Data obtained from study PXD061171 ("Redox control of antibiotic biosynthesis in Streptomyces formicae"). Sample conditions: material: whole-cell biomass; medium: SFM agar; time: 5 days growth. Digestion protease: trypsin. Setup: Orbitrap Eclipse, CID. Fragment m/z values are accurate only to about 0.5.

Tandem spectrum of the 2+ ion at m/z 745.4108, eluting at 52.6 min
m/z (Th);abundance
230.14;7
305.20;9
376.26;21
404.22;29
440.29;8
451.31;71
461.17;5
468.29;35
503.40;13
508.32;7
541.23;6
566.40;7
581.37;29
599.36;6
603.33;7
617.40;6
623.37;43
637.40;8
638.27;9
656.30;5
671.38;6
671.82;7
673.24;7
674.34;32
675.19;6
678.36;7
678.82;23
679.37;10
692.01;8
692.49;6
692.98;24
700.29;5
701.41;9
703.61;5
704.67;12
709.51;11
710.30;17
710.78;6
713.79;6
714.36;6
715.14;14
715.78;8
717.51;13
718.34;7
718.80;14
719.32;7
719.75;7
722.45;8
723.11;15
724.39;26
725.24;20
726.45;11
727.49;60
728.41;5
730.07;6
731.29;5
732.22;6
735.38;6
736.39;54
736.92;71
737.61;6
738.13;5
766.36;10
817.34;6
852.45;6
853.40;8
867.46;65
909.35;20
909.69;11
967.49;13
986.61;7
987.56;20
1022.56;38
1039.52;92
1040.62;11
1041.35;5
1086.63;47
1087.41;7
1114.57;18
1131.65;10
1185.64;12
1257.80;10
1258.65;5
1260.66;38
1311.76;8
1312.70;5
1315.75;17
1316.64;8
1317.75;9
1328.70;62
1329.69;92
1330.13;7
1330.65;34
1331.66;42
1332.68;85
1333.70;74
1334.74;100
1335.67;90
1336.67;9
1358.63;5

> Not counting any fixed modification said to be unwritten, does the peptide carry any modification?
Yep: a TMTpro tag on the N-terminus and a TMTpro tag on K8.

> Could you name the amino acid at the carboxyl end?
Lysine, symbol K.

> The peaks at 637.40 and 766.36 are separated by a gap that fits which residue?
With a residue mass of 129.04, glutamate (E) matches the gap of 128.96.

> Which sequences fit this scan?
  [TMTpro]-AFNEGTDK[TMTpro] 95%

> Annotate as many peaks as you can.
1039.52 [b7], 451.31 [y1], 736.39 [precursor-H2O^2], 724.39 [y4], 376.26 [b1], 1114.57 [y7], 967.49 [y6], 1040.62 [b7 isotope], 766.36 [b4], 853.40 [y5], 637.40 [b3], 566.40 [y2]

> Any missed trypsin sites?
None were missed.

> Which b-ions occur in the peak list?
b1, b3, b4 and b7.

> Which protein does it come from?
Zinc protease (KY5_5974, A0A291QHB9), residues 75 to 82.

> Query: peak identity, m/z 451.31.
The peak at m/z 451.31 comes from y1, that is, the last residue (K), charge 1+.